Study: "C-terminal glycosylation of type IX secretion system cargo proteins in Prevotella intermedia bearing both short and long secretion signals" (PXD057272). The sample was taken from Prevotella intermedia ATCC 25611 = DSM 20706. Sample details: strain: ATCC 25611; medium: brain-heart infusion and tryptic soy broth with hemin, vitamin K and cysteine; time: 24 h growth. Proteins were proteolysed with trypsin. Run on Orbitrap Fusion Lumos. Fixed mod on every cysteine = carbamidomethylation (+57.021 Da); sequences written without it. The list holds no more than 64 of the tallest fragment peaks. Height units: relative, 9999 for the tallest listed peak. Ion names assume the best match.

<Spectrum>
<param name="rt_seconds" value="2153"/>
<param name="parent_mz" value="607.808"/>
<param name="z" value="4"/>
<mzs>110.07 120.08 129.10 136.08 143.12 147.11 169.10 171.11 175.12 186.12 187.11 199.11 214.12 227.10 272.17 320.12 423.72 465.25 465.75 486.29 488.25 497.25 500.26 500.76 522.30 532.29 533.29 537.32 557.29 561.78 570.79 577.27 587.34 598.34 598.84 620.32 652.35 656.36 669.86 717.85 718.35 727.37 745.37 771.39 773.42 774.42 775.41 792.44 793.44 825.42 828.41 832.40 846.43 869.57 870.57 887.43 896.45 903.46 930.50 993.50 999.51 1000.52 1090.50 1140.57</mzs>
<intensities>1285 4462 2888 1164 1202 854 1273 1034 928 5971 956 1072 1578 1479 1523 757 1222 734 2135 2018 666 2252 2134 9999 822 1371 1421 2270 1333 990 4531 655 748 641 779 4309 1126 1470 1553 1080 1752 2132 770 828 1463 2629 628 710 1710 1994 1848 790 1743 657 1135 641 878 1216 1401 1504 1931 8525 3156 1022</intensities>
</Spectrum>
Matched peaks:
175.12  y1 +R
272.17  y2 +P
537.32  y4 +HK
652.35  y5 +D
846.43  y7 +GH
423.72  y7^2
993.50  y8 +F
497.25  y8^2
1140.57  y9 +F
570.79  y9^2
620.32  y10^2 +V
669.86  y11^2 +V
727.37  y12^2 +D
557.29  b5
656.36  b6 +V
771.39  b7 +D
828.41  b8 +G
488.25  b9^2 +F
1090.50  b10 +D
718.35  b13^2 +VVF
561.78  y9-H2O^2
320.12  int. DGF
110.07  imm. H
120.08  imm. F
Possible identities:
* KVAEEVDGFDVVFFGHDHKPR [confident]
PTMs: none; Calculated monoisotopic mass: 2427.1971 Da; Bond coverage: 14 of 20; Order not shown by the fragments: K1-E5, G15-H16, H18-K19
Looks chimeric with: NVPEWTPIEK, 2+, precursor 606.82. Ions: y1 147.11, b2 214.12, y4 486.29, y5 587.34, y6 773.42, y8 999.51